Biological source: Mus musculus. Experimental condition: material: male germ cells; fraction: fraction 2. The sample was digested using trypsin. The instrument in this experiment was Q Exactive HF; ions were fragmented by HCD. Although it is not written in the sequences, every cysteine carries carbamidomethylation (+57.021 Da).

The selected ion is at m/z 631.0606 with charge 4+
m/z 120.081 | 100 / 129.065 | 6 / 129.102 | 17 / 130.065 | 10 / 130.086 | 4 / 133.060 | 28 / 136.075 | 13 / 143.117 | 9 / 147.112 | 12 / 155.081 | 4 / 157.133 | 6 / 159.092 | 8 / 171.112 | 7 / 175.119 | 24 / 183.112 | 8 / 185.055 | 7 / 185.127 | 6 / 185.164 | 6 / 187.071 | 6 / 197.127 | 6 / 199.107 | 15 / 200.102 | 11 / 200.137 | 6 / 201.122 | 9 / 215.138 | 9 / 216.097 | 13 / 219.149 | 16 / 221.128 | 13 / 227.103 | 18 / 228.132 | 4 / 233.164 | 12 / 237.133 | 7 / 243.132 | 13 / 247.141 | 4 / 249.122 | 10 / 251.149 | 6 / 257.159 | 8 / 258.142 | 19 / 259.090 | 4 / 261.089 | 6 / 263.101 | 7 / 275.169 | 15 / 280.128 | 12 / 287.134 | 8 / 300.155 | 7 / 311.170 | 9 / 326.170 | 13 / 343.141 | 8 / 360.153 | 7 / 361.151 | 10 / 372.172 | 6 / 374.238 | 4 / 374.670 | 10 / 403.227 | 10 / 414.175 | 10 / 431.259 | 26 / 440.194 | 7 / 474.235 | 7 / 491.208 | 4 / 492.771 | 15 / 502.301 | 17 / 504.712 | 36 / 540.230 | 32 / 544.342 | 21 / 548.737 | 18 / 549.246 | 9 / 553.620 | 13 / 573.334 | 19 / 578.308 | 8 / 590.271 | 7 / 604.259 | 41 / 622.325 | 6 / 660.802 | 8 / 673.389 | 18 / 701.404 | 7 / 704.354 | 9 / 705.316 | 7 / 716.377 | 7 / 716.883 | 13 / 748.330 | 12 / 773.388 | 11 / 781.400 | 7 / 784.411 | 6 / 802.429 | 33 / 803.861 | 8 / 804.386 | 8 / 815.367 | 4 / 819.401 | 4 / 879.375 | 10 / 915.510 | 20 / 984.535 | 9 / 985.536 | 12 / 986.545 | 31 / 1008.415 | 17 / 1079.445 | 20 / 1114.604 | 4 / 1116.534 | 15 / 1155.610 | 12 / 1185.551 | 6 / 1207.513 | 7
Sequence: VHAHSSEMEAQLSQALEELGVQK
Conf.: confident
Molecular formula: C106H173N31O38S; Monoisotopic mass: 2520.2279 Da; Explained intensity: 38%; Bond coverage: 17 of 22; From protein: Mitotic spindle assembly checkpoint protein MAD1 (Mad1l1, Q9WTX8); Protein's organism: Mus musculus
Peak assignments:
y(1)-H2O	129.102
y(1)-NH3	130.086
y(1)	147.112
b(2)	237.133
y(2)-H2O	257.159
y(2)-NH3	258.142
y(2)	275.169
int. SQA	287.134
int. ELG	300.155
int. LEE	372.172
y(3)	374.238
b(7)²⁺	374.670
y(4)	431.259
b(8)²⁺	440.194
b(9)²⁺	504.712
b(10)²⁺	540.230
y(5)	544.342
b(11)²⁺	604.259
b(12)²⁺	660.802
y(6)	673.389
b(7)	748.330
y(7)-H2O	784.411
y(7)	802.429
b(15)²⁺	803.861
b(8)	879.375
y(8)	915.510
y(9)	986.545
b(9)	1008.415
b(10)	1079.445
y(10)	1114.604
b(11)	1207.513
Likely interfering peptide: VFEFHLPAEDMAVIDR, 3+, precursor 630.31. Ions: y(1) 175.119, b(2) 247.141, y(3) 403.227, y(5) 573.334, y(7) 819.401, y(10) 1116.534, b(10) 1185.551